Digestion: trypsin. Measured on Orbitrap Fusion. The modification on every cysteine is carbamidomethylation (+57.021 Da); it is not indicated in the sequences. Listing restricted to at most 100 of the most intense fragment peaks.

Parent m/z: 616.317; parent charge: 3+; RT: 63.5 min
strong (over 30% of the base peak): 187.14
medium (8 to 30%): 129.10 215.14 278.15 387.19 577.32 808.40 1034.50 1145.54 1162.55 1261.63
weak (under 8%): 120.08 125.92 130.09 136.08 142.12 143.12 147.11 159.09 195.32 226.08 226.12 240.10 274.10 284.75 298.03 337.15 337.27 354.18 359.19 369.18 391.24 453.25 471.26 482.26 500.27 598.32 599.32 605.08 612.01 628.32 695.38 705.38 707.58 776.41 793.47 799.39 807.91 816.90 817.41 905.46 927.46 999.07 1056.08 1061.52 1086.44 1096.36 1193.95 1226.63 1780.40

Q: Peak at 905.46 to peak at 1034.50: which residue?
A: Gap: 129.04 | Match: glutamate (E) | Residue mass: 129.04

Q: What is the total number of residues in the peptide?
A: 15 residues.

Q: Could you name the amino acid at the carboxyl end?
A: It is lysine (K).

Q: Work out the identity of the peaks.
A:
* 147.11 = y1
* 278.15 = y2
* 391.24 = y3
* 577.32 = y4
* 705.38 = y5
* 776.41 = y6
* 905.46 = y7
* 1034.50 = y8
* 1162.55 = y9
* 1261.63 = y10
* 695.38 = y11++
* 816.90 = y13++
* 215.14 = b2
* 129.10 = y1-H2O
* 130.09 = y1-NH3
* 1145.54 = y9-NH3
* 807.91 = y13-H2O++
* 808.40 = y13-NH3++
* 187.14 = a2
* 471.26 = int. ENKV
* 159.09 = imm(W)
* 817.41 = y13++ iso1

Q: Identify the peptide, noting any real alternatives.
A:
- TIENKVQEEAQWLMK, probability 0.99

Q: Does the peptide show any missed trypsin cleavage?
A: Missed cleavage count: 1; located after K5.